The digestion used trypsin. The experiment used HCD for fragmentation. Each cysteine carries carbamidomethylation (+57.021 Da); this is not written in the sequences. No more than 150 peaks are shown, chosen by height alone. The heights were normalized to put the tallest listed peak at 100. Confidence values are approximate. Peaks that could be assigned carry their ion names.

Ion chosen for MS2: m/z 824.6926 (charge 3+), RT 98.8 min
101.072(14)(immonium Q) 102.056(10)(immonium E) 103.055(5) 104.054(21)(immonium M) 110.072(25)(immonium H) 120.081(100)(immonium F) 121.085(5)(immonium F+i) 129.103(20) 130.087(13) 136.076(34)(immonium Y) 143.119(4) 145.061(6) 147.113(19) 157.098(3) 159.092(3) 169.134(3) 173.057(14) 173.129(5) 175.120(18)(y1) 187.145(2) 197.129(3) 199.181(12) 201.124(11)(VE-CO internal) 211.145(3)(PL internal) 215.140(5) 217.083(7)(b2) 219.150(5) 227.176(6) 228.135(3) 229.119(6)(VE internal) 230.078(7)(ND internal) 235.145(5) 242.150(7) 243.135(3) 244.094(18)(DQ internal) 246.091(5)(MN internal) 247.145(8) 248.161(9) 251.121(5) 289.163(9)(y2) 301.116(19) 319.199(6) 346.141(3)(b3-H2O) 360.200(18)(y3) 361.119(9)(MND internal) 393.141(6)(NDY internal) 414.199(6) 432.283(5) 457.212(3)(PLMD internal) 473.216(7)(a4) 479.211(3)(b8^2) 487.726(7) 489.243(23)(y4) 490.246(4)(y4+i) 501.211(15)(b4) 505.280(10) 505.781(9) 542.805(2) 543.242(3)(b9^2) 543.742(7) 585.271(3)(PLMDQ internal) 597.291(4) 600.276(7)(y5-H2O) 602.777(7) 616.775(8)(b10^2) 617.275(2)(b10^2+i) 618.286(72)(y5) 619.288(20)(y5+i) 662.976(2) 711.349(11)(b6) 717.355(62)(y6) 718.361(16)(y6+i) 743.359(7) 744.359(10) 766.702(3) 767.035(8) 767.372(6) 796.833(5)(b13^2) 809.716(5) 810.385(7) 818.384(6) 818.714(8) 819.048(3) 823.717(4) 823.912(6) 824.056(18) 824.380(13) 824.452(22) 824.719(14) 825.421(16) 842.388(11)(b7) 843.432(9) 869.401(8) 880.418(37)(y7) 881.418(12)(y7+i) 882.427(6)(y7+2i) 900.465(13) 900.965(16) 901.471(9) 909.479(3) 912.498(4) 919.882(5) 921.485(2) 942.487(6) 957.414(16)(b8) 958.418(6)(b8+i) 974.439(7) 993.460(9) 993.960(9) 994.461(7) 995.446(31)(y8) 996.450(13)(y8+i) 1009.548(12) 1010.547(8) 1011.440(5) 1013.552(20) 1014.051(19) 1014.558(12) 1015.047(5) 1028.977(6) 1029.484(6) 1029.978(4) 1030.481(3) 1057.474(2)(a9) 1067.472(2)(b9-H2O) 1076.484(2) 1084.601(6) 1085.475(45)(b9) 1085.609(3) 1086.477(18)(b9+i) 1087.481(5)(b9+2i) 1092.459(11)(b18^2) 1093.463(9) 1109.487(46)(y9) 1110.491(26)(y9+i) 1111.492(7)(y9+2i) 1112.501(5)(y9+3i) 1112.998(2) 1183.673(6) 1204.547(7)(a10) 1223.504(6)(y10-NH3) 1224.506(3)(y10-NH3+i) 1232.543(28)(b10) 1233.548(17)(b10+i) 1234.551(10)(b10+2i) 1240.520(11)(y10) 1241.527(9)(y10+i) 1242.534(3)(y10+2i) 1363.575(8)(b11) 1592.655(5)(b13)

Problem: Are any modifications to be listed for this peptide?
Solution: No, there is none to report.

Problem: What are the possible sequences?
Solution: TDFHPLMDQFMNDYVEEANR
Assignment confidence: confident

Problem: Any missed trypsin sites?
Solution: The peptide contains none.

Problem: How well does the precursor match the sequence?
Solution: From the calculated m/z, 824.6913, an error of +1.5 ppm follows.

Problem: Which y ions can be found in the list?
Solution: y1, y2, y3, y4, y5, y6, y7, y8, y9 and y10.

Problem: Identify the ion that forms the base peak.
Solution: The ion observed at m/z 120.081 is immonium F. It represents the immonium ion of phenylalanine.